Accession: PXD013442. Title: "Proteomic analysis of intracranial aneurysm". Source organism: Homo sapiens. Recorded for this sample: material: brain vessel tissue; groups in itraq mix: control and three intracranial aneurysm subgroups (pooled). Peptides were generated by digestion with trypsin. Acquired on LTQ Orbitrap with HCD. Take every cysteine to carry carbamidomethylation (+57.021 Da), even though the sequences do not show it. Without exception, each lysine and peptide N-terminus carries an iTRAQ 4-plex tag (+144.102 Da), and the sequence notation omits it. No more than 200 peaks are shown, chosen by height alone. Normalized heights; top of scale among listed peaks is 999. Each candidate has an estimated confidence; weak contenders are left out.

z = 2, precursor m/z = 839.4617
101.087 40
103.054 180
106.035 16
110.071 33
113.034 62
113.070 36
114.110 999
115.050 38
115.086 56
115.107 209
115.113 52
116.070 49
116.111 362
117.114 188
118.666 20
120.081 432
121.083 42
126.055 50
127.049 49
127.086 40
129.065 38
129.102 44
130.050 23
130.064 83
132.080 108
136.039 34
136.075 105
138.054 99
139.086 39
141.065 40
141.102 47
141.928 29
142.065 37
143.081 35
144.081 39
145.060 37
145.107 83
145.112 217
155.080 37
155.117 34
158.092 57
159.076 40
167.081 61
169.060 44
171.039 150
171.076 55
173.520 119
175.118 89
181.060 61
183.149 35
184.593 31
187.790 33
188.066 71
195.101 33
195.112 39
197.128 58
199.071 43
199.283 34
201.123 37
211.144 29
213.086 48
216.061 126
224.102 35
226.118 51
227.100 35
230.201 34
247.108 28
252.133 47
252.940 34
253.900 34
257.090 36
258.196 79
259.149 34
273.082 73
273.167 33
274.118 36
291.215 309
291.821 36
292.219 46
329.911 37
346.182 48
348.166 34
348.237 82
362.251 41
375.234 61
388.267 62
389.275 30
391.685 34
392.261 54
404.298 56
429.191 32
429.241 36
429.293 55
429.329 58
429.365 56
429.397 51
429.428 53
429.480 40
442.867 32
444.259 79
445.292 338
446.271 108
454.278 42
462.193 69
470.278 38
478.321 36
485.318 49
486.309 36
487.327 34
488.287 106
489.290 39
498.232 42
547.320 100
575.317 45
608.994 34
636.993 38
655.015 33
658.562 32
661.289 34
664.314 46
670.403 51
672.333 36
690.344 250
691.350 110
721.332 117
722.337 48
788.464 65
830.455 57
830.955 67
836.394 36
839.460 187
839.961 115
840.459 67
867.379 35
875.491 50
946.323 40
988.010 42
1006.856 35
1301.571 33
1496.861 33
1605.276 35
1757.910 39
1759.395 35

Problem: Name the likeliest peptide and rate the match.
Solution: ITESDLSQLTASIR
Assignment confidence: 99%

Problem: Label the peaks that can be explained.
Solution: 175.12 y1; 375.23 y3; 446.27 y4; 547.32 y5; 788.46 y7; 875.49 y8; 258.20 b1; 488.29 b3; 575.32 b4; 690.34 b5; 158.09 y1-NH3; 429.24 y4-NH3; 470.28 b3-H2O; 672.33 b5-H2O; 230.20 a1; 830.46 prec-H2O++; 830.96 prec-NH3++; 839.46 prec++; 114.11 tag reporter; 115.11 tag reporter; 115.11 tag reporter; 116.11 tag reporter; 117.11 tag reporter; 489.29 b3 iso1; 691.35 b5 iso1; 839.96 prec++ iso1; 840.46 prec++ iso2

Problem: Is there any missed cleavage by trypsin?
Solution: Count: 0.

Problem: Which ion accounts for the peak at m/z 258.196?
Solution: m/z 258.196 represents b1, namely the first residue (I), charge 1+.

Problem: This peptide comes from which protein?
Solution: Filamin-C (FLNC, Q14315), residues 1969 to 1982.